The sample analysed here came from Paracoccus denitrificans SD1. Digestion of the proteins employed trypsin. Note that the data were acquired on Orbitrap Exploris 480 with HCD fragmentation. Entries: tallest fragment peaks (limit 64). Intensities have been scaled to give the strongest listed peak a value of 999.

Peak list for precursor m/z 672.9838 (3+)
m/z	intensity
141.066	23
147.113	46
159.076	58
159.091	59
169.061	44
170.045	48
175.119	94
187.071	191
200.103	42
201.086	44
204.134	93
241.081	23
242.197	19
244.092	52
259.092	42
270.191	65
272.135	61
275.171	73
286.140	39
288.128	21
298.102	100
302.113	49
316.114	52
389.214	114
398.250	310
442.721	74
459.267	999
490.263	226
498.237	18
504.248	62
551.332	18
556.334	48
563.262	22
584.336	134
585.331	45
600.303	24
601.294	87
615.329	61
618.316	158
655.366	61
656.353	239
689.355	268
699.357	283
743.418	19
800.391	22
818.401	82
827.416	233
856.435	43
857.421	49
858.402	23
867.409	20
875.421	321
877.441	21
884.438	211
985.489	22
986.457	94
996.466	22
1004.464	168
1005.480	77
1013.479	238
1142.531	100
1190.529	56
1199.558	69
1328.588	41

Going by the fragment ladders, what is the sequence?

With m/z 672.9838 and charge 3+, the precursor has a neutral mass of 2015.930 Da.

y-ion ladder, read starting at the C-terminus, from H2O plus a proton (19.018):
y1 147.113: +128.095 = K
y2 204.134: +57.021 = G
y3 275.171: +71.037 = A
y4 389.214: +114.043 = N
y5 490.263: +101.049 = T
y6 618.316: +128.053 = Q
y7 689.355: +71.039 = A
y8 818.401: +129.046 = E
y9 875.421: +57.020 = G
y10 1004.464: +129.043 = E
y? 1190.529: +186.065 = tentatively W, or A + D, or E + G, order unknown
Spacing between the final y ion and MH+: 826.41 = an unresolved gap

b series from the N-terminal end, starting value H+ (1.007):
b2 270.191: +269.184 = tentatively L/I + R, order unknown
b3 398.250: +128.059 = Q
b4 584.336: +186.086 = W
b5 699.357: +115.021 = D
b6 827.416: +128.059 = Q
b7 884.438: +57.022 = G
b8 1013.479: +129.041 = E
b9 1142.531: +129.052 = E
b11 1328.588: +186.057 = tentatively A + D, or E + G, order unknown

That gives [gap 269.184]QWDQGEEGEAQTNAGK; these steps do not settle the rest.

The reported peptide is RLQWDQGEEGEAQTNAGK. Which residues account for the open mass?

269.184: RL, 269.185 by calculation
Calculated mass 2015.930 Da; observed 2015.930 Da.

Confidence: 0.99
Peak annotations: 147.113: y1, 159.076: internal GE-CO, 159.091: Imm-W, 169.061: internal GE-H2O, 187.071: internal GE, 200.103: internal AQ, 201.086: internal EA, 204.134: y2, 241.081: internal EE-H2O, 242.197: a2, 244.092: internal DQ, 259.092: internal EE, 270.191: b2, 275.171: y3, 298.102: internal GEE-H2O, 302.113: internal WD, 316.114: internal GEE, 389.214: y4, 398.250: b3, 442.721: b7++, 490.263: y5, 498.237: b8-H2O++, 556.334: a4, 584.336: b4, 601.294: y6-NH3, 618.316: y6, 689.355: y7, 699.357: b5, 800.391: y8-H2O, 818.401: y8, 827.416: b6, 858.402: y9-NH3, 867.409: b7-NH3, 875.421: y9, 884.438: b7, 985.489: a8, 986.457: y10-H2O, 1004.464: y10, 1013.479: b8, 1142.531: b9, 1190.529: y12, 1328.588: b11